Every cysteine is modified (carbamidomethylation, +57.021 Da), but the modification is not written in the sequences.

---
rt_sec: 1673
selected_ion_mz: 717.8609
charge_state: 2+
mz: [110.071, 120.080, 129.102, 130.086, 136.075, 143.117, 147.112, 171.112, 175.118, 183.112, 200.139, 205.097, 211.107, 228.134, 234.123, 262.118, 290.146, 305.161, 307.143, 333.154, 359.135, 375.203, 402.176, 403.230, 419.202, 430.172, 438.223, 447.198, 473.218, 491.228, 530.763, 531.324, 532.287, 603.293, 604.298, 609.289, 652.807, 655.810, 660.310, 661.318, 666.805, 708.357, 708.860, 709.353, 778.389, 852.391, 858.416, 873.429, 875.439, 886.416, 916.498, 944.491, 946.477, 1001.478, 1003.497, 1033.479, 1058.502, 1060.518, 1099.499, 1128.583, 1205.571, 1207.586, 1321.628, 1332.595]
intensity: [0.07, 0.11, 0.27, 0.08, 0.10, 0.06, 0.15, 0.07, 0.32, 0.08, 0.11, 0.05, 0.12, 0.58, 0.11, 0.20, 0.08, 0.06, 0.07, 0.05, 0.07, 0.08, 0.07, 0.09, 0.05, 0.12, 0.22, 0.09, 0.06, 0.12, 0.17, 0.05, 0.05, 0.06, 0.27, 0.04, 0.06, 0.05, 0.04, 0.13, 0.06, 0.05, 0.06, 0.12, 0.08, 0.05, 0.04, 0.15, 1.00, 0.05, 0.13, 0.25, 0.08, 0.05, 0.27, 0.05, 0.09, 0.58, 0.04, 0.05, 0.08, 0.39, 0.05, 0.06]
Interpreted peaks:
120.080	Imm-F
175.118	y1+
200.139	a2+
205.097	int(FG)
211.107	b2-NH3+
228.134	b2+
234.123	int(NF-CO)
262.118	int(NF)
290.146	y2+
333.154	int(FGGA)
375.203	b3+
403.230	y3+
438.223	y7++
473.218	int(PSCK)
530.763	y10++
531.324	y4+
604.298	y11++
652.807	y12-NH3++
661.318	y12++
708.860	p-H2O++
709.353	p-NH3++
778.389	y6+
858.416	y7-NH3+
875.439	y7+
946.477	y8+
1003.497	y9+
1060.518	y10+
1207.586	y11+
1321.628	y12+
Assignment: INFGGAPSCKIDR
Confidence in the match: very high
PTMs: only the fixed ones
Molecular formula: C61H99N19O19S
Monoisotopic mass: 1433.7085 Da
Precursor mass error: -0.9 ppm
Intensity explained: 65%
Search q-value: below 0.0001
Order not shown by the fragments: S8-C9

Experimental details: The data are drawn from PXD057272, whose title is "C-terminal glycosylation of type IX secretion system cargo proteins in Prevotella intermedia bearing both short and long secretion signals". The sample analysed here came from Prevotella intermedia ATCC 25611 = DSM 20706. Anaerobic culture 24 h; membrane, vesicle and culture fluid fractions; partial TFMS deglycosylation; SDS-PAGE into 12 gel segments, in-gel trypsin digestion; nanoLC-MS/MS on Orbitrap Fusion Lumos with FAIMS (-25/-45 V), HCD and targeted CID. Sample details: strain: ATCC 25611; medium: brain-heart infusion and tryptic soy broth with hemin, vitamin K and cysteine; time: 24 h growth. Peptides were produced with trypsin as the protease. The measurements were made on Orbitrap Fusion Lumos.